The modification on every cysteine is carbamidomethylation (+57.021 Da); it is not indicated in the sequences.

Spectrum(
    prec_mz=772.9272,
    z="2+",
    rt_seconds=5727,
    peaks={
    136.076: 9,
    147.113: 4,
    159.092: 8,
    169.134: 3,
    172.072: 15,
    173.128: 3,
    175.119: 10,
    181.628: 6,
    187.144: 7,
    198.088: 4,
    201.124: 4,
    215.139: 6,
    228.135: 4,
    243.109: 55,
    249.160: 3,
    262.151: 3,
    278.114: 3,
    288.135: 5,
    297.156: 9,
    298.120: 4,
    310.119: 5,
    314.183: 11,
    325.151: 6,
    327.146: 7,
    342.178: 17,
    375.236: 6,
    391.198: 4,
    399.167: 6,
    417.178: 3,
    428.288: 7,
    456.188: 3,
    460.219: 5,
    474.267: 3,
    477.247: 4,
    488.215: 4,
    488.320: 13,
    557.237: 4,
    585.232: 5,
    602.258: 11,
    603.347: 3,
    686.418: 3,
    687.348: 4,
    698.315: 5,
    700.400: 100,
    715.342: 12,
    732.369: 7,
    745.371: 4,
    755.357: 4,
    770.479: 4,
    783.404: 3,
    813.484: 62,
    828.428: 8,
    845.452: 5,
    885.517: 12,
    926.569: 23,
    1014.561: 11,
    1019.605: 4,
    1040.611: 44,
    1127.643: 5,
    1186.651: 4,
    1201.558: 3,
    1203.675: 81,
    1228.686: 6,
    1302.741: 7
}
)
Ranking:
1. GNAVYNLLPDIISR	secure, 99%
PTMs: none
Chemical formula: C69H113N19O21
Monoisotopic mass: 1543.8358 Da
Error: +2.6 ppm
Share of listed intensity explained: 75%
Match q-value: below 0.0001
Precursor neutral mass: 1543.840 Da
Peak identities: {"y(6)": 700.400, "y(10)": 1203.675, "y(7)": 813.484, "b(3)": 243.109, "y(9)": 1040.611, "y(8)": 926.569, "b(4)": 342.178, "b(2)": 172.072, "y(4)": 488.320, "b(7)-NH3": 715.342, "a(4)": 314.183, "b(6)-NH3": 602.258, "y(1)": 175.119, "immonium Y": 136.076, "b(8)-NH3": 828.428, "y(11)": 1302.741, "b(7)": 732.369, "y(3)": 375.236, "b(4)-NH3": 325.151, "b(8)": 845.452, "internal YNL": 391.198, "internal NL": 228.135, "internal IS": 201.124, "b(5)-NH3": 488.215, "y(10)-NH3": 1186.651, "internal IS-CO": 173.128, "y(5)": 603.347, "internal YN": 278.114, "y(2)": 262.151}
Looks chimeric with: EWTLEAGALVLADR (2+), giving b(3) 417.178, y(4) 474.267, y(6) 686.418, y(9) 885.517, y(10) 1014.561, y(11) 1127.643, y(12) 1228.686

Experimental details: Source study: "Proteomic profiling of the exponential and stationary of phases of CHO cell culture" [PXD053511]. Organism: Cricetulus griseus. Sample conditions: strain: CHO-K1GS (non-antibody producing); material: cell pellet; medium: CD FortiCHO with 4 mM L-glutamine; treatment: cycloheximide before harvest; dose: 100 µg/ml for 5 min; time: 96 h (exponential phase). Digested with trypsin. MS2 spectra: HCD, acquired on Orbitrap Eclipse.